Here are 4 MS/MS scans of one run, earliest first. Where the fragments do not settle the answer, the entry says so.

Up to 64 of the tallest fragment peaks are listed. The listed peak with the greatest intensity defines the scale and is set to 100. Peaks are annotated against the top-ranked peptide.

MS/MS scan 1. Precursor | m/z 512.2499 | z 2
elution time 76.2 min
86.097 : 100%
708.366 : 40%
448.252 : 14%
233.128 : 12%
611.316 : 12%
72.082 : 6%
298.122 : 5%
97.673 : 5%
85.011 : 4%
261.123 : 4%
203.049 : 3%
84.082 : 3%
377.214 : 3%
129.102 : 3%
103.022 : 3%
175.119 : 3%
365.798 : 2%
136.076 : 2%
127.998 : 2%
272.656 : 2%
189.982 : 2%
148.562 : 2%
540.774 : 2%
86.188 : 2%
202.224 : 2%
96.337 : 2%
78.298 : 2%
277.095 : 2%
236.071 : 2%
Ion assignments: no ion series assigned
Proposed sequence: no reliable match

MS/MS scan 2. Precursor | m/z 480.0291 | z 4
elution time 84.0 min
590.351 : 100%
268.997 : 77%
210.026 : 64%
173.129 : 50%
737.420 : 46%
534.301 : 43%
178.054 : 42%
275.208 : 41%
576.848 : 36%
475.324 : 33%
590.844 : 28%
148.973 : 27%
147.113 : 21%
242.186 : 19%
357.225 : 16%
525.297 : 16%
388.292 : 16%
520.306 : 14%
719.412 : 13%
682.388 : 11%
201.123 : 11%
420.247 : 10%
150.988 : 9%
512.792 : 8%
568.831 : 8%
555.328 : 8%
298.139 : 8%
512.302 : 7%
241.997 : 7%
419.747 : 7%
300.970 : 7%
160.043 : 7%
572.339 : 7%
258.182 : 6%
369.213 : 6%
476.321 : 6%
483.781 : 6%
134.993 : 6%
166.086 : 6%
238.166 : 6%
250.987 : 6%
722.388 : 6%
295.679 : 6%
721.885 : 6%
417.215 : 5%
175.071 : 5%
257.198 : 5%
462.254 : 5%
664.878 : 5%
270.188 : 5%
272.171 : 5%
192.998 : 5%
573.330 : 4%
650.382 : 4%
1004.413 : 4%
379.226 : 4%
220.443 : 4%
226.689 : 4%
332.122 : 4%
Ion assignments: no ion series assigned
Proposed sequence: unassigned

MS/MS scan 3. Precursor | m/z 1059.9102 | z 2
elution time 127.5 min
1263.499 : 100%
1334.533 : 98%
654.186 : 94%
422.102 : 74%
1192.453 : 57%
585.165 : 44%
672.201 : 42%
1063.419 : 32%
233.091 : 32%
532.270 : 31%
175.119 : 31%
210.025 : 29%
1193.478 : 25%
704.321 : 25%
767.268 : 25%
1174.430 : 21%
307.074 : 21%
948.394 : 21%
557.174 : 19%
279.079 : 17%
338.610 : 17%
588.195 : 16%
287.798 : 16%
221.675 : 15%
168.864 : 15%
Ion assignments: no ion series assigned
Proposed sequence: unknown

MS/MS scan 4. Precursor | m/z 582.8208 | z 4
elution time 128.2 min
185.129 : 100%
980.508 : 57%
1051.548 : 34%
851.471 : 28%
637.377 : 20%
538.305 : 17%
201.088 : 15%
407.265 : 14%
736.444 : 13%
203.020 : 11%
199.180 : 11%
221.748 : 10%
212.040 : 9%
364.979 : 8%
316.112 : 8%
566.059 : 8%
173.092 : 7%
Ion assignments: {"y16++": 980.508, "b2": 185.129, "int. AE-CO": 173.092, "int. AE": 201.088}
Proposed sequence: ALLAMPAEFLQRPC(cam)VLETLR
Chance of being right: 55%
Looks chimeric with: LAEDVVMFLK, 2+, precursor 582.82. Ions: y3 407.265, y4 538.305, y5 637.377, y6 736.444, y7 851.471, y9 1051.548

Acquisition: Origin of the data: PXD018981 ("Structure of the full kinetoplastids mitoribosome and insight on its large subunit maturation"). Organisms in this study: Leishmania tarentolae and Trypanosoma cruzi cruzi. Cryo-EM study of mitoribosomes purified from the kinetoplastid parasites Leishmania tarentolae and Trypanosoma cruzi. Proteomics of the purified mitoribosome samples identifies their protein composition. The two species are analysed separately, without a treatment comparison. Enzyme: trypsin. Source instrument: Q Exactive.